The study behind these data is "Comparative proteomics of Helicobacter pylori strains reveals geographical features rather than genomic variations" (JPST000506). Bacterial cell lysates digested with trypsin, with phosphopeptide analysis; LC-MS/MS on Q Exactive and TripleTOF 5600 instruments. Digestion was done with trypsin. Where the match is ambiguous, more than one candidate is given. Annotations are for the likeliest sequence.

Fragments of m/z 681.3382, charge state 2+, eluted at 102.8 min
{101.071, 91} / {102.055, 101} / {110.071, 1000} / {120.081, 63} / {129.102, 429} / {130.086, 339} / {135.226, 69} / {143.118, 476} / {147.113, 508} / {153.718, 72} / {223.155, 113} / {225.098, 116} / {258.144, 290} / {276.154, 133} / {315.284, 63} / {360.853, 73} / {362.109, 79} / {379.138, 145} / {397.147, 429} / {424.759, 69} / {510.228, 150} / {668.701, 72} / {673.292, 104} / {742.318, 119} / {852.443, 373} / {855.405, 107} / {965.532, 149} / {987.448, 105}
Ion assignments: 147.11: y1 +K, 276.15: y2 +E, 852.44: y7, 965.53: y8 +I, 397.15: b3 +DSH[Carbamidomethyl], 510.23: b4 +I, 673.29: b5 +Y, 987.45: b8 +SIN, 129.10: y1-H2O, 130.09: y1-NH3, 258.14: y2-H2O, 379.14: b3-H2O, 742.32: b6-H2O, 855.41: b7-H2O, 102.06: E immonium, 110.07: H immonium
Shortlist: {"DSH[Carbamidomethyl]IYSINVEK": "35%", "[Carbamidomethyl]-DSHIYSINVEK": "30%", "D[Carbamidomethyl]SHIYSINVEK": "10%", "anything else": "25%"}
The doubt is over which residue is modified.
Observed mass: 1360.662 Da